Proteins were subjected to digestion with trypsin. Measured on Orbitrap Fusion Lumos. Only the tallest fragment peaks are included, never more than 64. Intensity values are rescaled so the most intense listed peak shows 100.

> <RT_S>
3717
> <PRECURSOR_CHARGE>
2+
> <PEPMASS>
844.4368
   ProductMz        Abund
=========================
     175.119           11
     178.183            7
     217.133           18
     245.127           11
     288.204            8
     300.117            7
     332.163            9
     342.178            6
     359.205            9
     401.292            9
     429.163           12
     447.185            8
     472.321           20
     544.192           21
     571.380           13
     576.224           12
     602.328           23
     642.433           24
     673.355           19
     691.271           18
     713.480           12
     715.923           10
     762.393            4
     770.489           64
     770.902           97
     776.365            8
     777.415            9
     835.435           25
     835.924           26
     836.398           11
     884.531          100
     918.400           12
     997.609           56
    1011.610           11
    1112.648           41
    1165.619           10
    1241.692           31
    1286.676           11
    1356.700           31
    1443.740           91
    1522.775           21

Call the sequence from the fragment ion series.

Taking the precursor at m/z 844.4368 with its charge of 2+, we get a neutral mass of 1686.859 Da.

For the y series, read from the C-terminus and start from water plus a proton (19.018):
y1 175.119: +156.101 = R
y2 288.204: +113.085 = L/I
y3 401.292: +113.088 = L/I
y4 472.321: +71.029 = A
y6 642.433: +170.112 = maybe A + V, or G + L/I; order not shown
y7 713.480: +71.047 = A
y8 770.489: +57.009 = G
y9 884.531: +114.042 = N
y10 997.609: +113.078 = L/I
y11 1112.648: +115.039 = D
y12 1241.692: +129.044 = E
y13 1356.700: +115.008 = D
y14 1443.740: +87.040 = S
From the last y ion up to MH+: 244.13 = maybe F + P, or L/I + M; order not shown

We read the b series from the N-terminus, starting from a proton (1.007):
b2 245.127: +244.120 = maybe F + P, or L/I + M; order not shown
b3 332.163: +87.036 = S
b4 447.185: +115.022 = D
b5 576.224: +129.039 = E

Sequence with mass gaps: [gap 244.120]SDEDLNGA[gap 170.112]ALLR. Any L could be I.

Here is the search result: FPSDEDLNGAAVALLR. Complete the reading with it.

244.120: FP, 244.121 by calculation
170.112: AV, 170.106 by calculation
Total: 1686.858 Da calculated, 1686.859 Da from the precursor.

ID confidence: very strong, 99%
Fragment assignments:
- 175.119: y1
- 217.133: a2
- 245.127: b2
- 288.204: y2
- 300.117: internal-PSD
- 332.163: b3
- 401.292: y3
- 429.163: internal-PSDE
- 447.185: b4
- 472.321: y4
- 544.192: internal-PSDED
- 576.224: b5
- 642.433: y6
- 713.480: y7
- 762.393: y15-17^2
- 770.489: y8
- 770.902: y15^2
- 835.435: prec-18^2
- 835.924: prec-17^2
- 884.531: y9
- 918.400: b8
- 997.609: y10
- 1112.648: y11
- 1241.692: y12
- 1356.700: y13
- 1443.740: y14
- 1522.775: y15-18